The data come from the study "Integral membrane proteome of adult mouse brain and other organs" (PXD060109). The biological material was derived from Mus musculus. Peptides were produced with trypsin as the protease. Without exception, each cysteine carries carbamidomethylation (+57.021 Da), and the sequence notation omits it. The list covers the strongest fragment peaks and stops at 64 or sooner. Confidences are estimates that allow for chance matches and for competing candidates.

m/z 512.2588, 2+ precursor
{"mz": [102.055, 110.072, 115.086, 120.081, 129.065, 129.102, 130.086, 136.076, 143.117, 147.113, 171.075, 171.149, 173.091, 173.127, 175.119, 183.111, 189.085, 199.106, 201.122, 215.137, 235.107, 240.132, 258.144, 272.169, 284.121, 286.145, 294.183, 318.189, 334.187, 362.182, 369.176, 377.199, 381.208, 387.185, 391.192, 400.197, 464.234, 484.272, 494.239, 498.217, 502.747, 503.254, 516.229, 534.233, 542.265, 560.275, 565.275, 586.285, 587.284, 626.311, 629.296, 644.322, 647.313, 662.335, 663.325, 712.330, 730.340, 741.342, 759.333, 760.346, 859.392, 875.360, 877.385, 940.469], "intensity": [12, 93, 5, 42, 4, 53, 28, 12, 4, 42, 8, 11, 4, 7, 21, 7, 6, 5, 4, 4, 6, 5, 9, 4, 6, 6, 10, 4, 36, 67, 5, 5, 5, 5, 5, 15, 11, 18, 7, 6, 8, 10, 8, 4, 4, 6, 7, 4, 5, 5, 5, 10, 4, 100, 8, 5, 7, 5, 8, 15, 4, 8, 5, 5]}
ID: [-17.0265]-QLHPTSTEK [near certain, 99%]
Modified residues: cyclisation to pyroglutamate on the N-terminus
Calculated monoisotopic mass: 1022.5033 Da
Precursor mass error: -0.2 ppm
Matched intensity: 66%
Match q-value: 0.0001
Protein: Phospholipid-transporting ATPase IF (Atp11b, Q6DFW5)
Protein positions: 1095-1103
Organism: Mus musculus
Fragment annotation: 662.335 -> y6+, 110.072 -> imm H, 362.182 -> b3+, 129.102 -> y1-H2O+, 147.113 -> y1+, 334.187 -> a3+, 130.086 -> y1-NH3+, 400.197 -> y7++, 102.055 -> imm E, 464.234 -> y4+, 644.322 -> y6-H2O+, 503.254 -> precursor-H2O++, 258.144 -> y2-H2O+, 516.229 -> int. PTSTE, 171.075 -> int. TS-H2O, 730.340 -> b7-H2O+, 565.275 -> y5+, 560.275 -> b5+, 189.085 -> int. TS, 377.199 -> y3+, 199.106 -> int. PT, 391.192 -> y7-H2O++, 387.185 -> int. PTST, 629.296 -> b6-H2O+, 647.313 -> b6+, 542.265 -> b5-H2O+, 859.392 -> b8-H2O+